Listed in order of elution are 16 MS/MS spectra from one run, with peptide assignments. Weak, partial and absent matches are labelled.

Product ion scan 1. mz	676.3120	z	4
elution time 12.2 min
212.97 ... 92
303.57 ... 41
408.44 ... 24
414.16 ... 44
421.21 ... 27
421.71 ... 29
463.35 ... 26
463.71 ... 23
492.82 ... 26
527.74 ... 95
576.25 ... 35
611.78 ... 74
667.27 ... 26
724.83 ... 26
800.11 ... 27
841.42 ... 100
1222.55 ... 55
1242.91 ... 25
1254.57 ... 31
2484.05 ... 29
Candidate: SRGSGHSQEQPAPQPSGGDPNTPQER selected as M+1
Confidence in the match: 35%
Alternative assignments: SRGSGHSQEQPAPQ(deam)PSGGDPNTPQER - 20%
The extra dalton could be deamidation or an isotope peak.
Assigned peaks, taking the likeliest candidate: 414.16 int(PSGGD) | 421.21 y7++ | 421.71 y7++ isotope | 463.71 b9++ | 527.74 b10++ | 576.25 b11++ | 611.78 b12++ | 841.42 y7 | 1222.55 b12 | 1254.57 y12

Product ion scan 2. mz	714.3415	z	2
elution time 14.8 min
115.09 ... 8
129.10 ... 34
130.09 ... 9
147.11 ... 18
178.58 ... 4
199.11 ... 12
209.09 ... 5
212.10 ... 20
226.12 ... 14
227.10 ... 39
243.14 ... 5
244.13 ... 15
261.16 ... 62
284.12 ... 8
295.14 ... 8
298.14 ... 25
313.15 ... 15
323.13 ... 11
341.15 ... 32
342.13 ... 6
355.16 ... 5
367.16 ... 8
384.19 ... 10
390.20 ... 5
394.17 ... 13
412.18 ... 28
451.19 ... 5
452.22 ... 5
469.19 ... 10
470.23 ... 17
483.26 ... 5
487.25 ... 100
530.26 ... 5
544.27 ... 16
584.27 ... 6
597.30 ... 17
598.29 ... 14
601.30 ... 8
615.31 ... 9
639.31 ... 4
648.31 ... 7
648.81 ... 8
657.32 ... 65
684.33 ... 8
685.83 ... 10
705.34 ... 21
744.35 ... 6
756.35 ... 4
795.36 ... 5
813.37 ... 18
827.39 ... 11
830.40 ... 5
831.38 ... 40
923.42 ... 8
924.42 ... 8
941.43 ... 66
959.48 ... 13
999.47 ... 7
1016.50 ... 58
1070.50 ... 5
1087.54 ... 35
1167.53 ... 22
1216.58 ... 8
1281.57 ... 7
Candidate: GGPEAGKSEQPENK
Confidence in the match: 99%
Modified residues: none
Formula: C58H94N18O24
Intensity explained: 91%
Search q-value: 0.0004
Protein: Heat shock protein beta-1 (HSPB1, Q3T149)
Species: Bos taurus
Order not fixed by the main ion series: none
Assigned peaks: 129.10 y1-H2O | 130.09 y1-NH3 | 147.11 y1 | 199.11 int(PE-CO) | 209.09 int(PE-H2O) | 212.10 b3 | 226.12 int(QP) | 227.10 int(PE) | 243.14 y2-H2O | 244.13 y2-NH3 | 261.16 y2 | 284.12 int(GPE) | 298.14 int(PEA) | 313.15 a4 | 323.13 b4-H2O | 341.15 b4 | 355.16 int(EQP) | 384.19 a5 | 390.20 y3 | 394.17 b5-H2O | 412.18 b5 | 470.23 y4-NH3 | 483.26 int(PEAGK) | 487.25 y4 | 544.27 y10++ | 584.27 b12++ | 597.30 b7 | 598.29 y5-NH3 | 615.31 y5 | 648.31 y12-H2O++ | 648.81 y12-NH3++ | 657.32 y12++ | 684.33 b8 | 685.83 y13++ | 705.34 precursor-H2O++ | 744.35 y6 | 795.36 b9-H2O | 813.37 b9 | 831.38 y7 | 923.42 b10-H2O | 924.42 b10-H2O isotope | 941.43 b10 | 959.48 y8 | 999.47 y9-NH3 | 1016.50 y9 | 1070.50 y10-NH3 | 1087.54 y10 | 1167.53 b12 | 1216.58 y11 | 1281.57 b13

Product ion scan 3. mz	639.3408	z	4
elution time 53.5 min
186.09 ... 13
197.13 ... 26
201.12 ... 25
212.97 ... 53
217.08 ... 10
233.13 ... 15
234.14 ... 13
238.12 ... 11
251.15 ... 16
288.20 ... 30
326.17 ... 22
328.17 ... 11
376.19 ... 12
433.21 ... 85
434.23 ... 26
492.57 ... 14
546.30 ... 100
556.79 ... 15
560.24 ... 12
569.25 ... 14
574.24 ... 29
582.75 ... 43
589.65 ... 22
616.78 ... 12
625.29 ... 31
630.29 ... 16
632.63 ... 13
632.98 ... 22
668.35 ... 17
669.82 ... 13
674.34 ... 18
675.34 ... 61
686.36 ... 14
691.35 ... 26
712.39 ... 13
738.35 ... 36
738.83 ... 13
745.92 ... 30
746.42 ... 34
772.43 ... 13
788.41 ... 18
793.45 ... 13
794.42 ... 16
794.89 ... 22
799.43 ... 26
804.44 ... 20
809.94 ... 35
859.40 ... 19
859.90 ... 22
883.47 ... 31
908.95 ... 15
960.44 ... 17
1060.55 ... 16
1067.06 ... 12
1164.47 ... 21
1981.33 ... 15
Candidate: INKIENISSLHQLQM(ox)LELGSNR selected as M+1
Confidence in the match: 90%
Modified residues: oxidation on M15
Formula: C108H185N33O36S
Intensity explained: 29%
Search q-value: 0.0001
Protein: Protein phosphatase 1 regulatory subunit 7 (PPP1R7, Q3T0W4)
Species: Bos taurus
Order not fixed by the main ion series: I1-N6, I7-L13, S20-R22
Assigned peaks: 376.19 y3 | 433.21 y4 | 546.30 y5 | 675.34 y6 | 712.39 b6 | 745.92 b13++ | 788.41 y7 | 809.94 b14++ | 883.47 b15++

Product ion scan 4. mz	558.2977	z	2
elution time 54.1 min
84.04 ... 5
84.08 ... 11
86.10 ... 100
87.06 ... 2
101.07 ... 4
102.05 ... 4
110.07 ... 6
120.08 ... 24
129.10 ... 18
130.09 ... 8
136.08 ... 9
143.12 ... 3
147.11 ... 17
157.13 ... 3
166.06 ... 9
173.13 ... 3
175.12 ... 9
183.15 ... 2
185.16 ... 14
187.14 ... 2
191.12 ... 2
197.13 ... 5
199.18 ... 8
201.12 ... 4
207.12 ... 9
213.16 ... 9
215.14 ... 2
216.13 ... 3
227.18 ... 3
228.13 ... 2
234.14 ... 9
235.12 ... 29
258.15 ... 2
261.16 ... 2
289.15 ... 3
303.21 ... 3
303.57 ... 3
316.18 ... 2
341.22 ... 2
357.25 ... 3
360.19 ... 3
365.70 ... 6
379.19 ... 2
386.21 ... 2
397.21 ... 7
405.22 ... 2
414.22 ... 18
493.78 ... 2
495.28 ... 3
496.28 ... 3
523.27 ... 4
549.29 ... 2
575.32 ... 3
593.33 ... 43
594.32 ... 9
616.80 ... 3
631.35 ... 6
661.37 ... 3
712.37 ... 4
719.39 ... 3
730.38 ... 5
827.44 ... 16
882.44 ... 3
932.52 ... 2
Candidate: (fo)-FLPHPVYSK
Confidence in the match: 85%
Modified residues: formylation on the N-terminus
Formula: C55H78N12O13
Intensity explained: 74%
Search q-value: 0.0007
Order not fixed by the main ion series: F1-L2
Assigned peaks: 84.08 immonium K-NH3 | 86.10 immonium L/I | 110.07 immonium H | 120.08 immonium F | 129.10 y1-H2O | 130.09 y1-NH3 | 136.08 immonium Y | 147.11 y1 | 197.13 int(PV) | 207.12 int(PH-CO) | 216.13 y2-H2O | 234.14 y2 | 235.12 int(PH) | 261.16 a2 | 289.15 b2 | 360.19 b6++ | 365.70 y6++ | 379.19 y3-H2O | 386.21 b3 | 397.21 y3 | 405.22 y7-H2O++ | 414.22 y7++ | 496.28 y4 | 523.27 b4 | 549.29 precursor-H2O++ | 575.32 y5-H2O | 593.33 y5 | 719.39 b6 | 730.38 y6 | 827.44 y7 | 882.44 b7

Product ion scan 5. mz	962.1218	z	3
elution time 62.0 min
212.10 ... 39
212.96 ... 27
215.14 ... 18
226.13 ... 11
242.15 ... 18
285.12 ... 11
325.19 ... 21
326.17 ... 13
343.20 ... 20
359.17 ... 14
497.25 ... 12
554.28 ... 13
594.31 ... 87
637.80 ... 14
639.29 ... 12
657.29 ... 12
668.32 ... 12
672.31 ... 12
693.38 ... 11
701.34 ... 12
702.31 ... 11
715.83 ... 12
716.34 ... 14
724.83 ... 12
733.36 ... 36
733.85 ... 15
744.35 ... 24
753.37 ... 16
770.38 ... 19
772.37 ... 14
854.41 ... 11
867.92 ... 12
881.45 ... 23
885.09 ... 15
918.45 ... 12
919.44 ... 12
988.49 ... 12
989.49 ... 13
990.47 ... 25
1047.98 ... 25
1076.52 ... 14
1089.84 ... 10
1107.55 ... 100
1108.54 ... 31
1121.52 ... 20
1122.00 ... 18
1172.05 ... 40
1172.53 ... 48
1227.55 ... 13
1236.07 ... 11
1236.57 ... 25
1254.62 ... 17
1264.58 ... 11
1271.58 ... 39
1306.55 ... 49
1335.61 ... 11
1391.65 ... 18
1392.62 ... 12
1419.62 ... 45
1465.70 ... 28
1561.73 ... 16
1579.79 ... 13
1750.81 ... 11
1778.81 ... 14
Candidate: LTQAQTFDYSEIPNFPESTVPGHAGR, carrying a sodium ion in place of a proton (+21.982 Da) at an undetermined site
Confidence in the match: 90%
Assigned peaks: 212.10 int(PN) | 215.14 b2 | 325.19 b3-H2O | 326.17 b3-NH3 | 343.20 b3 | 359.17 int(PNF) | 497.25 y5 | 554.28 y11++ | 594.31 y6 | 693.38 y7 | 733.36 y14++ | 881.45 y9 | 990.47 y18++ | 1047.98 y19++ | 1107.55 y11 | 1121.52 y20++ | 1172.05 y21++ | 1227.55 y22-NH3++ | 1236.07 y22++ | 1236.57 y22++ isotope | 1254.62 y12 | 1271.58 y23++ | 1306.55 b11 | 1335.61 y24++ | 1419.62 b12 | 1465.70 y14

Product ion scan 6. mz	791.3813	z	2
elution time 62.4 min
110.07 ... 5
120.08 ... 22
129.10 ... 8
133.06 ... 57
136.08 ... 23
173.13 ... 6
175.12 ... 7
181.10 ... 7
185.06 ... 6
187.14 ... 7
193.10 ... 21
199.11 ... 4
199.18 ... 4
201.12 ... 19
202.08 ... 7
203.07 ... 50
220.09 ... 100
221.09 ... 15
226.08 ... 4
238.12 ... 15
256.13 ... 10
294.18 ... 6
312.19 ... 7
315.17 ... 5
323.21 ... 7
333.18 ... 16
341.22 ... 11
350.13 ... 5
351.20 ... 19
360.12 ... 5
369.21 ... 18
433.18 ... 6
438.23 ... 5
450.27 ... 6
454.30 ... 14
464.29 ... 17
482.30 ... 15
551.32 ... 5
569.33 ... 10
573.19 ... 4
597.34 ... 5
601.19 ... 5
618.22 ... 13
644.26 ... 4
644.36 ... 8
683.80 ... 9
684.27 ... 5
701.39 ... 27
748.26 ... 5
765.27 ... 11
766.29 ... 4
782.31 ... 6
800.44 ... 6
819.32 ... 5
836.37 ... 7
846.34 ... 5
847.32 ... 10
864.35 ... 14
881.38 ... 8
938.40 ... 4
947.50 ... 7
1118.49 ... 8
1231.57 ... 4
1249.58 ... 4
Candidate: GYENGNFVGPTIISN
Confidence in the match: 99%
Modified residues: none
Formula: C70H104N18O24
Intensity explained: 68%
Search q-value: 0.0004
Protein: Methylmalonate-semialdehyde/malonate-semialdehyde dehydrogenase [acylating], mitochondrial (ALDH6A1, Q07536)
Species: Bos taurus
Order not fixed by the main ion series: G1-Y2, N4-F7, P10-I12
Assigned peaks: 120.08 immonium F | 133.06 y1 | 136.08 immonium Y | 173.13 int(IS-CO) | 181.10 int(PT-H2O) | 193.10 a2 | 199.11 int(PT) | 201.12 int(IS) | 202.08 y2-H2O | 203.07 y2-NH3 | 220.09 y2 | 221.09 b2 | 238.12 int(GPT-H2O) | 256.13 int(GPT) | 294.18 int(PTI-H2O) | 312.19 int(PTI) | 315.17 y3-H2O | 333.18 y3 | 350.13 b3 | 369.21 int(GPTI) | 433.18 int(NGNF) | 618.22 b6-NH3 | 644.36 y6 | 701.39 y7 | 782.31 b7 | 800.44 y8 | 864.35 b8-NH3 | 881.38 b8 | 938.40 b9 | 1118.49 b11-H2O | 1231.57 b12-H2O | 1249.58 b12

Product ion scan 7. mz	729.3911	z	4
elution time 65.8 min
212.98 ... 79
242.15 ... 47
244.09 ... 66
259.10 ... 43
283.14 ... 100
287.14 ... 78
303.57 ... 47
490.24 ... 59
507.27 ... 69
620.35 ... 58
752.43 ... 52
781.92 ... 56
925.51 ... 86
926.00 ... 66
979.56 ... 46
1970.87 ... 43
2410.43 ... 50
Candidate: QHLQIQSTQSSLNEVIQNLAATKSFK selected as M+1
Confidence in the match: 60%
Assigned peaks: 242.15 int(LQ) | 244.09 int(NE) | 490.24 b4-NH3 | 507.27 b4 | 620.35 b5 | 752.43 y7 | 925.51 y17++ | 979.56 y9

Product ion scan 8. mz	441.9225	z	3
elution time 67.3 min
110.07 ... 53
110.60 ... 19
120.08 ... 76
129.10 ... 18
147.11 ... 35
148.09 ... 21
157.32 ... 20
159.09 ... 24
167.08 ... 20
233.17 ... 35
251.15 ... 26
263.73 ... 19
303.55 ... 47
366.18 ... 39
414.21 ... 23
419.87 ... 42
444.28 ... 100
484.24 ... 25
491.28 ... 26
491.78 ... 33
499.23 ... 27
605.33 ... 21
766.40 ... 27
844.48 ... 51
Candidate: LDIHWTIPSLK selected as M+1
Confidence in the match: 99%
Modified residues: none
Formula: C63H99N15O16
Intensity explained: 55%
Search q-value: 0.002
Protein: Trafficking protein particle complex subunit 9 (TRAPPC9, Q32PH0)
Species: Bos taurus
Order not fixed by the main ion series: D2-I3, W5-T6, P8-L10
Assigned peaks: 110.07 immonium H | 129.10 y1-H2O | 147.11 y1 | 159.09 immonium W | 251.15 int(IH) | 366.18 int(DIH) | 444.28 y4 | 491.28 y8++ | 491.78 y8++ isotope | 605.33 y10++ | 766.40 b6 | 844.48 y7

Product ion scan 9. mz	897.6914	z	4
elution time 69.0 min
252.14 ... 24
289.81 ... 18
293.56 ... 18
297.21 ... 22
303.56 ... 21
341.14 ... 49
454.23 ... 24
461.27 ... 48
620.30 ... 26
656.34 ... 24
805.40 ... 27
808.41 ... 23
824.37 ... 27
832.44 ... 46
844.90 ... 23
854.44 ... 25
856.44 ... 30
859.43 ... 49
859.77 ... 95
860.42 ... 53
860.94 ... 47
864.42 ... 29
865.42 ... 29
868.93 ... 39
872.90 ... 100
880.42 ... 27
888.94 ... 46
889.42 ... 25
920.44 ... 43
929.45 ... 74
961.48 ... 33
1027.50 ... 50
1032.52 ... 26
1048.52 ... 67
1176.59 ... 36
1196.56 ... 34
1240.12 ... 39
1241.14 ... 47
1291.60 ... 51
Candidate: SKTVIGDHGDEQSSVFGIPVLQ(deam)DGASEEEINLSK selected as M+1
Confidence in the match: 60%
Alternative assignments: SKTVIGDHGDEQSSVFGIPVLQDGASEEEINLSK selected as M+2 - 25%
The extra dalton could be deamidation or an isotope peak.
Protein: Carboxylic ester hydrolase (BREH1, F6RL89)
Species: Bos taurus
Assigned peaks, taking the likeliest candidate: 461.27 y4 | 832.44 y7 | 856.44 y16-H2O++ | 865.42 y16++ | 872.90 b17++ | 920.44 b18-H2O++ | 929.45 b18++ | 961.48 y8 | 1027.50 b20++ | 1048.52 y9 | 1176.59 y11 | 1291.60 y12

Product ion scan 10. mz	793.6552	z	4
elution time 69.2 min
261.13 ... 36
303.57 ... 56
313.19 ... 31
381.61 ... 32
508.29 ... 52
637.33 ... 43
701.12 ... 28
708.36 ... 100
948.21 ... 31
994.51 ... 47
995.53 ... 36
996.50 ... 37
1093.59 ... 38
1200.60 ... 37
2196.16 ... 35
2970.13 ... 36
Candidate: LAQGKPVGQDVPYAAM(ox)GGLTGFSSLAEGYIR selected as M+2
Confidence in the match: 60%
Assigned peaks: 313.19 b3 | 508.29 y4 | 637.33 y5 | 708.36 y6 | 994.51 b10 | 995.53 y9 | 1093.59 b11

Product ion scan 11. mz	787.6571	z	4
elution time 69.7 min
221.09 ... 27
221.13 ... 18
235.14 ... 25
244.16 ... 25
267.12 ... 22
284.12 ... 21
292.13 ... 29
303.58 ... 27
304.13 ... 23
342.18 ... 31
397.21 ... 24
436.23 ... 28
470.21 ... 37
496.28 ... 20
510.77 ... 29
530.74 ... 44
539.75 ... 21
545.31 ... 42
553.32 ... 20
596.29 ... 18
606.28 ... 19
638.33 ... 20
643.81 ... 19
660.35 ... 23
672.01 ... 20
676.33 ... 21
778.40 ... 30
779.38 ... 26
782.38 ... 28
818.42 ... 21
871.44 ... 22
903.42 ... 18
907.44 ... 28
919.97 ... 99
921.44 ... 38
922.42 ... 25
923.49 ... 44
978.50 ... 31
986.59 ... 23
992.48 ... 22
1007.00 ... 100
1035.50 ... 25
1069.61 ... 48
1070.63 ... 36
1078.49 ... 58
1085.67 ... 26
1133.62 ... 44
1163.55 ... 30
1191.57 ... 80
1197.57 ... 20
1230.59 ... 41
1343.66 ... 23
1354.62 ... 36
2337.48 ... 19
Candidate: LGGNPEKINPIC(pam)PADLVIDHSIQVDFNR selected as M+2
Confidence in the match: 90%
Modified residues: propionamide on C12
Formula: C138H221N39O43S
Intensity explained: 33%
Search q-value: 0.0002
Protein: Cytoplasmic aconitate hydratase (ACO1, Q0VCU1)
Species: Bos taurus
Order not fixed by the main ion series: L1-N4, P5-N9, A14-V17, D19-H20, S21-I22, Q23-D25, F26-R28
Assigned peaks: 342.18 b4 | 397.21 int(PADL) | 436.23 y3 | 496.28 int(PADLV) | 510.77 b10++ | 778.40 y6 | 871.44 y15++ | 919.97 y16++ | 923.49 b9 | 978.50 y8 | 1007.00 y17++ | 1133.62 b11 | 1230.59 y10 | 1343.66 y11

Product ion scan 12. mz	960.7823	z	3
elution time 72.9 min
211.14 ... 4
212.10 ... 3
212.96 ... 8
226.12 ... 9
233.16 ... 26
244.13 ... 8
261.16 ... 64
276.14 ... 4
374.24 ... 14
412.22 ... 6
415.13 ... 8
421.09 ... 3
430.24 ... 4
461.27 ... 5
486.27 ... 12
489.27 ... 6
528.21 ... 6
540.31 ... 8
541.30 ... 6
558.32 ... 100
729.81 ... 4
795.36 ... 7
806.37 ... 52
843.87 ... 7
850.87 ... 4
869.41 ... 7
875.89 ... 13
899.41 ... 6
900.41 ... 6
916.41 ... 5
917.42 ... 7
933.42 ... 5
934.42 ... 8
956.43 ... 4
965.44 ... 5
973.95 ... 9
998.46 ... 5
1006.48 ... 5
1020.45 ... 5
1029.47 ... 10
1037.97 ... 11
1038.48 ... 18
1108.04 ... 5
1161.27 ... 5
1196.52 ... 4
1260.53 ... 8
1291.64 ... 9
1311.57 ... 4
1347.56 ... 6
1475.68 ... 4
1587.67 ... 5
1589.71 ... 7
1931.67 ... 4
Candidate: FILDGWHEM(ox)DSKNPLFQPC(triox)PSLNK
Confidence in the match: 65%
Alternative assignments: FILDGW(ox)HEMDSKNPLFQPC(triox)PSLNK - 20%
These differ only in where the modification sits.
Assigned peaks, taking the likeliest candidate: 211.14 int(PL) | 212.10 int(NP) | 226.12 int(QP) | 233.16 a2 | 244.13 y2-NH3 | 261.16 b2 | 374.24 b3 | 412.22 int(PSLN) | 461.27 y4 | 486.27 int(PLFQ) | 489.27 b4 | 540.31 y5-H2O | 541.30 y5-NH3 | 558.32 y5 | 729.81 b12-NH3++ | 795.36 b13++ | 806.37 y7 | 843.87 b14++ | 900.41 b15++ | 916.41 y8-H2O | 933.42 y16-NH3++ | 934.42 y8 | 965.44 b16-NH3++ | 973.95 b16++ | 998.46 b8 | 1029.47 b17-NH3++ | 1037.97 b17++ | 1038.48 b17++ isotope | 1196.52 y20++ | 1260.53 b10 | 1291.64 y11 | 1347.56 b11 | 1475.68 b12 | 1589.71 b13

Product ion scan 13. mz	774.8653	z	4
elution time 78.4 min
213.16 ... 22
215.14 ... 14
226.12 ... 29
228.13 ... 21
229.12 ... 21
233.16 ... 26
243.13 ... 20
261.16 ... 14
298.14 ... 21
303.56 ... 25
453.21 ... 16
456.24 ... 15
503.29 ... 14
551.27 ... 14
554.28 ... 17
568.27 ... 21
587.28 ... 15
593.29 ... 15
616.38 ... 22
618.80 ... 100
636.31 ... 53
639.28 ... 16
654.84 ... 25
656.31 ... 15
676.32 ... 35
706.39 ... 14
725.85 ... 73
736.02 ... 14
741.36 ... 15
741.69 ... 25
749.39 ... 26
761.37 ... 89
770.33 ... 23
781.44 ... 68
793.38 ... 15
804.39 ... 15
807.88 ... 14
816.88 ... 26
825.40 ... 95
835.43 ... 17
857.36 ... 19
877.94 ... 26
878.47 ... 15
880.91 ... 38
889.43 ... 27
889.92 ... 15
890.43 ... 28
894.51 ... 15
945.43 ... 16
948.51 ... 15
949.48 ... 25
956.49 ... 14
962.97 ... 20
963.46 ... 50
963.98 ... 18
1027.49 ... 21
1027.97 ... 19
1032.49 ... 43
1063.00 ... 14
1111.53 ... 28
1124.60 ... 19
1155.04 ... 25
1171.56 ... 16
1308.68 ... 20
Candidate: GQLGNWMSPAEFQQAVDERFPGC(pam)MLGR selected as M+1
Confidence in the match: 98%
Modified residues: propionamide on C23
Formula: C134H203N39O40S3
Intensity explained: 45%
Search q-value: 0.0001
Protein: Phosphoenolpyruvate carboxykinase [GTP], mitochondrial (PCK2, F1MDS3)
Species: Bos taurus
Order not fixed by the main ion series: G1-W6, R19-F20, P21-R27
Assigned peaks: 298.14 int(PAE) | 453.21 b5-NH3 | 554.28 y9++ | 593.29 y15+++ | 618.80 y10++ | 639.28 b6-NH3 | 656.31 b6 | 676.32 y11++ | 725.85 y12++ | 741.36 y19+++ | 761.37 y13++ | 770.33 b7-NH3 | 804.39 y7 | 816.88 y14-NH3++ | 825.40 y14++ | 857.36 b8-NH3 | 880.91 y15-NH3++ | 889.43 y15++ | 962.97 y16++ | 1027.49 y17++ | 1063.00 y18++ | 1111.53 y19++ | 1155.04 y20++

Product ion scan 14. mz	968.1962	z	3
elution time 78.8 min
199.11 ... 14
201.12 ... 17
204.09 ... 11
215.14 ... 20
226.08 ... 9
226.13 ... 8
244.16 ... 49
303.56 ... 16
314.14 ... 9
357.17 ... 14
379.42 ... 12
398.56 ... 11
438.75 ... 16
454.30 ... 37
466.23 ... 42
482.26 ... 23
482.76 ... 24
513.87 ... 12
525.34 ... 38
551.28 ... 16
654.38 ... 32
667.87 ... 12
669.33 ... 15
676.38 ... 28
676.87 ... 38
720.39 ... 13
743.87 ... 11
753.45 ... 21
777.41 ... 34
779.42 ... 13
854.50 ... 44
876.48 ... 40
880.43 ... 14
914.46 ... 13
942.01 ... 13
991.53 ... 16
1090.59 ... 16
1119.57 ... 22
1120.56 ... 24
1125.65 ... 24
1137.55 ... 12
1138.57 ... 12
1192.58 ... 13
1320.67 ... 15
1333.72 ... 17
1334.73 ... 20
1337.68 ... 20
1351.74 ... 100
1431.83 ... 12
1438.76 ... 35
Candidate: TLPPGVDPTLVSSSLSPEGTLTVEAPLPK
Confidence in the match: 90%
Modified residues: none
Formula: C130H216N30O44
Intensity explained: 60%
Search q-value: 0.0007
Protein: Heat shock protein beta-1 (HSPB1, Q3T149)
Species: Bos taurus
Order not fixed by the main ion series: T1-L2, P3-P8, T9-L10, S12-L15, P17-E18, G19-L21, P26-L27, P28-K29
Assigned peaks: 199.11 int(PT) | 201.12 int(SL) | 215.14 b2 | 244.16 y2 | 454.30 y4 | 466.23 int(PPGVD) | 525.34 y5 | 654.38 y6 | 667.87 y13-NH3++ | 676.38 y13++ | 676.87 y13++ isotope | 753.45 y7 | 777.41 b8 | 854.50 y8 | 991.53 b10 | 1090.59 b11 | 1125.65 y11 | 1333.72 b14-H2O | 1334.73 y13-NH3 | 1351.74 y13 | 1438.76 y14

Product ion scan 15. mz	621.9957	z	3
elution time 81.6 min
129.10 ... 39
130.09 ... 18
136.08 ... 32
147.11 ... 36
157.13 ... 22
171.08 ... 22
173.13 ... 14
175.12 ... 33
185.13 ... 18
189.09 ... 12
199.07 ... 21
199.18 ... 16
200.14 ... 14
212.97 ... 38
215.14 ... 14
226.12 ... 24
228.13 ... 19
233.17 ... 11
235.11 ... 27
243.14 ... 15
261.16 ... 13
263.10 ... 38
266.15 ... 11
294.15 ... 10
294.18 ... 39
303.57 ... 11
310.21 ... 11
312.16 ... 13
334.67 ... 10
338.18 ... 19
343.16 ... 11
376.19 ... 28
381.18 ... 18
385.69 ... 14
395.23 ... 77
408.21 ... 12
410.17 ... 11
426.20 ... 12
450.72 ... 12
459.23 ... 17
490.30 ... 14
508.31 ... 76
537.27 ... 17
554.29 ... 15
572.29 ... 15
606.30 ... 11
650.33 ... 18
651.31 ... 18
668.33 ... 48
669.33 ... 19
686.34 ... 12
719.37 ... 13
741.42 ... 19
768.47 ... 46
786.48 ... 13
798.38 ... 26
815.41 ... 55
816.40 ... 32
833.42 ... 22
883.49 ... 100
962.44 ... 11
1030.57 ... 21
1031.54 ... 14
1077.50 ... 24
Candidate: ESLNKNFFDFLLTFK selected as M+1
Confidence in the match: 99%
Modified residues: none
Formula: C90H131N19O24
Intensity explained: 66%
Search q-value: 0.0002
Protein: VPS35 endosomal protein-sorting factor-like (VPS35L, A0ABI0NJF3)
Species: Bos taurus
Order not fixed by the main ion series: E1-K5, F10-L11
Assigned peaks: 129.10 y1-H2O | 130.09 y1-NH3 | 147.11 y1 | 189.09 a2 | 199.07 b2-H2O | 200.14 int(LN-CO) | 215.14 int(LT) | 228.13 int(LN) | 233.17 int(FL-CO) | 235.11 int(FD-CO) | 243.14 int(NK) | 261.16 int(FL) | 263.10 int(FD) | 294.18 y2 | 312.16 b3-H2O | 334.67 b6-H2O++ | 376.19 int(DFL) | 395.23 y3 | 408.21 b7-H2O++ | 410.17 int(FFD) | 426.20 b4-H2O | 490.30 y4-H2O | 508.31 y4 | 554.29 b5-H2O | 572.29 b5 | 668.33 b6-H2O | 669.33 b6-NH3 | 686.34 b6 | 768.47 y6 | 815.41 b7-H2O | 816.40 b7-NH3 | 833.42 b7 | 883.49 y7 | 1030.57 y8 | 1077.50 b9-H2O

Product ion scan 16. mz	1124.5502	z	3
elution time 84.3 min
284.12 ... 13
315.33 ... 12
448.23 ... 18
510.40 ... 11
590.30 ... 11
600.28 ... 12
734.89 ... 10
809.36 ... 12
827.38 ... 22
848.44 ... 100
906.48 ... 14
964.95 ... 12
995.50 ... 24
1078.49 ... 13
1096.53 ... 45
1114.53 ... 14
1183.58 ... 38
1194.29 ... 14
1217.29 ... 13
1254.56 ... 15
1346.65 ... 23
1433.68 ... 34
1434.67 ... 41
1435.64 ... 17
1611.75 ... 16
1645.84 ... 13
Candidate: SIDEPDAVSSLPTPSDILVSYSTFPGFVSWR selected as M+2
Confidence in the match: 90%
Modified residues: none
Formula: C154H229N35O50
Intensity explained: 73%
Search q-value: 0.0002
Protein: Caspase-9 (CASP9, E1BNU2)
Species: Bos taurus
Order not fixed by the main ion series: S1-V8, S9-L11, P12-D16, L18-V19, S22-T23, P25-V28, S29-R31
Assigned peaks: 284.12 int(PDA) | 448.23 y3 | 809.36 b8-H2O | 827.38 b8 | 848.44 y7 | 995.50 y8 | 1096.53 b11-H2O | 1114.53 b11 | 1183.58 y10 | 1346.65 y11 | 1433.68 y12 | 1434.67 y12 isotope | 1611.75 b16 | 1645.84 y14

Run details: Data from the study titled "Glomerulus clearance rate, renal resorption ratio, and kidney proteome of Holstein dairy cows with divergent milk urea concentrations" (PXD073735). The biological material was derived from Bos taurus. Digestion: trypsin. What were the spectra measured on? Q Exactive HF.